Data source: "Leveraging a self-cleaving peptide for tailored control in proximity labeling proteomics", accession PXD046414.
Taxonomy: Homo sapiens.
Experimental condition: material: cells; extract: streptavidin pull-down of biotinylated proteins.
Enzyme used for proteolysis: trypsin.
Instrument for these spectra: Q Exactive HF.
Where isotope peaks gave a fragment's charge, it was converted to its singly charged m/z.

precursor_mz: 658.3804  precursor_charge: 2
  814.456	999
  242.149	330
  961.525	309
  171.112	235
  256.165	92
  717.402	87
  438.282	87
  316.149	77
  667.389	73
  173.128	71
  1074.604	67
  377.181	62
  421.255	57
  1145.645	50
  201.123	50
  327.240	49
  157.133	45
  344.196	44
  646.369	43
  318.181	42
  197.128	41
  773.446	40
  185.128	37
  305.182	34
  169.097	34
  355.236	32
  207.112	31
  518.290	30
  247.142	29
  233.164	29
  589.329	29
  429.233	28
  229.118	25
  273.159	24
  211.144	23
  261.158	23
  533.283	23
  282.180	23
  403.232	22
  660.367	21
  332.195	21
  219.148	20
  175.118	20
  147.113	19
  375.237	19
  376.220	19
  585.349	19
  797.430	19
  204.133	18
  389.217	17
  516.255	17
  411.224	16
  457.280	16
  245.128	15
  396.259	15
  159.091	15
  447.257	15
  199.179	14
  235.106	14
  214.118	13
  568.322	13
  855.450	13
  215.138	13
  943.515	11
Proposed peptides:
1. VAALFPALRPGGF	firm, 99%
Elemental formula: C64H98N16O14
Monoisotopic mass: 1314.7448 Da
Precursor mass error: +1.1 ppm
Backbone bonds with an ion: 8 of 12
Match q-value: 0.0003
Protein: Sequestosome-1 (SQSTM1, Q13501)
Residues: 51-63
Neutral mass: 1314.746 Da
Order not fixed by the main ion series: V1-A2, P10-F13
Marked peaks: 157.13 AL-CO internal, 169.10 PA internal, 171.11 b2, 185.13 AL internal, 233.16 LF-CO internal, 242.15 b3, 245.13 FP internal, 256.17 AAL internal, 261.16 LF internal, 282.18 PAL internal, 327.24 a4, 332.20 ALF internal, 355.24 b4, 377.18 y4, 403.23 AALF internal, 438.28 PALR internal, 516.26 y5-NH3, 533.28 y5, 646.37 y6, 717.40 y7, 797.43 y8-NH3, 814.46 y8, 961.53 y9, 1074.60 y10, 1145.65 y11